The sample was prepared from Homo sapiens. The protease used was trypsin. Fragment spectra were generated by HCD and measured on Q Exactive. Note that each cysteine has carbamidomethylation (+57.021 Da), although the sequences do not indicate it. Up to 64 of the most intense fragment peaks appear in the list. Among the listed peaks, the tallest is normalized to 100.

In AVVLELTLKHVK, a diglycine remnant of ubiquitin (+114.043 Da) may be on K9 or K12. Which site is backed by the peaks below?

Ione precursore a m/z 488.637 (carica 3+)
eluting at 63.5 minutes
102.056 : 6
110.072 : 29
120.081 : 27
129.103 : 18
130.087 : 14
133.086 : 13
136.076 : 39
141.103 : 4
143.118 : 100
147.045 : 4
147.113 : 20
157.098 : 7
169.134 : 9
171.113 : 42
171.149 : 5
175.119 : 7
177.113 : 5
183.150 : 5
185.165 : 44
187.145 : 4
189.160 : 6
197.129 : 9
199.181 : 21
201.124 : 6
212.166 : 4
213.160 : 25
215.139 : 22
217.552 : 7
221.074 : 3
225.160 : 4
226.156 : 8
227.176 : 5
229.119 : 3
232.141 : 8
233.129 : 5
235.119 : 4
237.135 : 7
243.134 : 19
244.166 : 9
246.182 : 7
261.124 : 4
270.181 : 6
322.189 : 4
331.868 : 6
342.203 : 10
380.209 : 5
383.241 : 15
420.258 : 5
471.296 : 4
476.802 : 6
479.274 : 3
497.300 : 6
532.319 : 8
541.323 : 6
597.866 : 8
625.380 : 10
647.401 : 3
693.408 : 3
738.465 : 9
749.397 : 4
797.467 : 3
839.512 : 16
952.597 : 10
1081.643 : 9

The ions y1 at 147.113, y2 at 246.182 and y3 at 383.241 fit K9 and not K12. The site is K9, that is, AVVLELTLK[+114.0429]HVK.

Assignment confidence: 99%
Labelled peaks:
147.113: y1 +K
246.182: y2 +V
383.241: y3 +H
738.465: y5 +LK[+114.0429]
420.258: y6++ +T
952.597: y7 +L
476.802: y7++
541.323: y8++ +E
597.866: y9++ +L
647.401: y10++ +V
171.113: b2 +AV
270.181: b3 +V
129.103: y1-H2O
130.087: y1-NH3
143.118: a2
185.165: internal VL-CO
187.145: internal LT-CO
197.129: internal LT-H2O
213.160: internal VL
215.139: internal LT
237.135: internal HV
243.134: internal LE
342.203: internal VLE
479.274: internal K[+114.0429]HV
102.056: imm(E)
110.072: imm(H)